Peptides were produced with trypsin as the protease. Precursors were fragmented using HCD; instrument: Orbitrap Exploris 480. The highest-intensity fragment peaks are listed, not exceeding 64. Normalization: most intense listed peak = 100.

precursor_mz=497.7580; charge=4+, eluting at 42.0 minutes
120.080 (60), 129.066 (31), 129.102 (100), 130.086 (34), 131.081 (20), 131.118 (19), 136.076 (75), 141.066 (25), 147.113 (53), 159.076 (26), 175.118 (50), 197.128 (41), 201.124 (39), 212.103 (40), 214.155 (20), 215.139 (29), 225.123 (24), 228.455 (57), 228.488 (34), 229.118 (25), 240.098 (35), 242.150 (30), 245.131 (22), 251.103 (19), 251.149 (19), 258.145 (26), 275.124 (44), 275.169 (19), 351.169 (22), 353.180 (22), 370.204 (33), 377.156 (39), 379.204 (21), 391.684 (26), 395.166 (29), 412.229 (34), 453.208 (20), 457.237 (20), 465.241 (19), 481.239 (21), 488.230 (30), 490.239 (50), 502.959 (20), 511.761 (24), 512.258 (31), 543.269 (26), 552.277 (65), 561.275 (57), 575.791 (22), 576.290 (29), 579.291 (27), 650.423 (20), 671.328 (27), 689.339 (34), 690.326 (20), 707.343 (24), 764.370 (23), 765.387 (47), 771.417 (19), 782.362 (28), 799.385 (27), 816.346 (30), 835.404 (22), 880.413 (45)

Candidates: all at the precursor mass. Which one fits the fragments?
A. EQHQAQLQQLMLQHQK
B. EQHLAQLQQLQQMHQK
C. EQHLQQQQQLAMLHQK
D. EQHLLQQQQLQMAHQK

Candidate B.

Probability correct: 0.99
Fragment matches: 129.102 -> y1-H2O; 130.086 -> y1-NH3; 147.113 -> y1; 240.098 -> b2-H2O; 258.145 -> y2-NH3; 275.169 -> y2; 370.204 -> int QLQ; 377.156 -> b3-H2O; 391.684 -> y6-NH3^2; 395.166 -> b3; 412.229 -> y3; 490.239 -> b4-H2O; 512.258 -> y8-NH3^2; 543.269 -> y4; 561.275 -> b5-H2O; 576.290 -> y9-NH3^2; 579.291 -> b5; 671.328 -> y5; 689.339 -> b6-H2O; 690.326 -> b6-NH3; 707.343 -> b6; 782.362 -> y6-NH3; 799.385 -> y6